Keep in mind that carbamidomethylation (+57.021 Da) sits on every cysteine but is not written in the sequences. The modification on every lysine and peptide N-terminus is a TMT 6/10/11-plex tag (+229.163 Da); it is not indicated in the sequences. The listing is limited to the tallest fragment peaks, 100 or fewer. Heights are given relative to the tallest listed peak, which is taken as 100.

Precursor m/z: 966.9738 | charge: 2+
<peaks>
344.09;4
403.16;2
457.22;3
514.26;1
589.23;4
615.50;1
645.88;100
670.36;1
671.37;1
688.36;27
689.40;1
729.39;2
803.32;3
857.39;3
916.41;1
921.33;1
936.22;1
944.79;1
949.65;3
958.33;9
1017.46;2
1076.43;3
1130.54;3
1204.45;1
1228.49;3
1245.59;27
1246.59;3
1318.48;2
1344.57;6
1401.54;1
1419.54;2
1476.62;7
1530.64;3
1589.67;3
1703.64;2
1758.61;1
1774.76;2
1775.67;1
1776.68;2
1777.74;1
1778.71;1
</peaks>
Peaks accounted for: [(403.16, "y3+"), (589.23, "y5+"), (688.36, "y6+"), (803.32, "y7+"), (1076.43, "y9+"), (1318.48, "y11+"), (1419.54, "y12+"), (1476.62, "y13+"), (1589.67, "y14+"), (344.09, "b1+"), (457.22, "b2+"), (729.39, "b5+"), (857.39, "b6+"), (1017.46, "b7+"), (1130.54, "b8+"), (1245.59, "b9+"), (1344.57, "b10+"), (1530.64, "b12+"), (1228.49, "b9-NH3+"), (689.40, "y6+ M+1"), (1246.59, "b9+ M+1")]
First choice: NLGTNQCLDVGENNR (0.99)
Calculated monoisotopic mass: 1931.9322 Da
Precursor mass error: +0.4 ppm
Intensity explained: 45%
Bonds covered: 11 of 14
From protein: Polypeptide N-acetylgalactosaminyltransferase 6 (GALNT6, Q8NCL4)
Residues: 503-517
Order not shown by the fragments: G11-E12, N13-R15

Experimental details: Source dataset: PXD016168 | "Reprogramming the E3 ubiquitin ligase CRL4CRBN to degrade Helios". The sample comes from Homo sapiens. Conditions of this sample: run type: fraction series; strain: Jurkat; material: cells; health: T-cell acute lymphoblastic leukemia cell line; time: 4 hours; tmt channels: vehicle (DMSO) x3, ALV1 1 µM, ALV2 1 µM; fraction: 5. Proteins were cut into peptides with trypsin. MS instrument: Orbitrap Fusion Lumos | fragmentation: CID. Fragment m/z values are accurate only to about 0.5.